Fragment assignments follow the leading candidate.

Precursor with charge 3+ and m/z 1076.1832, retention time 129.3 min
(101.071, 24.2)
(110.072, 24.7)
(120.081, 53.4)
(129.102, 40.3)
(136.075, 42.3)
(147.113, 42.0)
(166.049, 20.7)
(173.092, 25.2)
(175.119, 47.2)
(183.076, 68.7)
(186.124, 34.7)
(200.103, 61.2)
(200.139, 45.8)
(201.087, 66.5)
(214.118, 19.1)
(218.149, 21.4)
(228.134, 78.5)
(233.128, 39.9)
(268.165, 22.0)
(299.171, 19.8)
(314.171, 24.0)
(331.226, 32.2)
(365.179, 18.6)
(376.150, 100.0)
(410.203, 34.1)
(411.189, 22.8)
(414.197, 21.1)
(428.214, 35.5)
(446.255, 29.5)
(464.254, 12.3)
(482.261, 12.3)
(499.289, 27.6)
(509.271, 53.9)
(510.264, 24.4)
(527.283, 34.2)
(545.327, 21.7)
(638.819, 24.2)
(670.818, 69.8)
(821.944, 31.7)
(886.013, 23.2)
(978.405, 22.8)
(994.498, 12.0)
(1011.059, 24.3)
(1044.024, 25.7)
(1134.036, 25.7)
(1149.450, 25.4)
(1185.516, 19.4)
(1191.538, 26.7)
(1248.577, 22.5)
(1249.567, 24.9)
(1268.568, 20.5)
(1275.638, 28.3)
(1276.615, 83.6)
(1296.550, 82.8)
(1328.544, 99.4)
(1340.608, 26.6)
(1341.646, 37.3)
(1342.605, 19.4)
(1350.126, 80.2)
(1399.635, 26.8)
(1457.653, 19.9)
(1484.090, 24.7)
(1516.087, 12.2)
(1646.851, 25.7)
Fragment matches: immonium H at 110.072, immonium F at 120.081, y1-H2O at 129.102, immonium Y at 136.075, y1 at 147.113, a2 at 173.092, b2-H2O at 183.076, y2-H2O at 200.139, b2 at 201.087, y2 at 218.149, int(ALN) at 299.171, b3 at 314.171, b4-H2O at 410.203, b4-NH3 at 411.189, b4 at 428.214, y4 at 446.255, a5 at 499.289, b5-H2O at 509.271, b5 at 527.283, y5 at 545.327, y15++ at 821.944, y18++ at 994.498, y23++ at 1276.615, y24++ at 1350.126
Possible identities:
- EALNVFGNDYDTEDGTGVRDYIHVVDLAK as its M+1 isotope, 90%
Chemical formula: C141H213N37O50 | Calculated monoisotopic mass: 3224.5262 Da | Intensity explained: 41% | Protein match: UDP-glucose 4-epimerase (GALE, Q14376) | Position in protein: 221-249

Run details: Species of origin: Homo sapiens. Sample conditions: strain: primary erythroid progenitor (CFU-E) cells; material: whole cell lysate; clinical group: healthy donor; treatment: unstimulated, growth factor deprived; method: label-free LC-MS/MS, Q Exactive. Proteins were digested with trypsin. Spectra were acquired by HCD fragmentation.